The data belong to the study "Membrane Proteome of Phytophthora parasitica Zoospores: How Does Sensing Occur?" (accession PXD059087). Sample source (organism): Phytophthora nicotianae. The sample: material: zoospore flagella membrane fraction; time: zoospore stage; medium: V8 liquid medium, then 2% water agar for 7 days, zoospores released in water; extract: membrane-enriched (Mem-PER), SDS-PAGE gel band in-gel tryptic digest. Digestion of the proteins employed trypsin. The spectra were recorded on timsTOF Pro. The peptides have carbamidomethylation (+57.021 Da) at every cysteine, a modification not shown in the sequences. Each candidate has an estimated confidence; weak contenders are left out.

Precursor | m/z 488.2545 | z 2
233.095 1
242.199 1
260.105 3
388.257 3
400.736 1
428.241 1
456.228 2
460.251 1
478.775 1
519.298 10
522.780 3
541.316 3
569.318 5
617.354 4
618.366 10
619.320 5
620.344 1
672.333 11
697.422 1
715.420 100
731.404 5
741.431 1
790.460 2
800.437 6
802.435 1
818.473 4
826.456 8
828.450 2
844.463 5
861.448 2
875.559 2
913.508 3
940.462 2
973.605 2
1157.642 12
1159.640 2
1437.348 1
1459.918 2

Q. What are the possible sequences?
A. MEPVMQLK, secure, 99%

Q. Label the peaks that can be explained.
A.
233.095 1 a2
242.199 1 unknown
260.105 3 int. MQ
388.257 3 y3
400.736 1 unknown
428.241 1 unknown
456.228 2 int. PVMQ
460.251 1 unknown
478.775 1 unknown
519.298 10 y4
522.780 3 unknown
541.316 3 unknown
569.318 5 int. PVMQL
617.354 4 unknown
618.366 10 y5
619.320 5 unknown
620.344 1 unknown
672.333 11 unknown
697.422 1 unknown
715.420 100 y6
731.404 5 unknown
741.431 1 unknown
790.460 2 unknown
800.437 6 unknown
802.435 1 unknown
818.473 4 unknown
826.456 8 y7-18
828.450 2 unknown
844.463 5 y7
861.448 2 unknown
875.559 2 unknown
913.508 3 unknown
940.462 2 unknown
973.605 2 unknown
1157.642 12 unknown
1159.640 2 unknown
1437.348 1 unknown
1459.918 2 unknown

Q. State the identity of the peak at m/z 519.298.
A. m/z 519.298, ion y4, the last 4 residues (MQLK), charge 1+.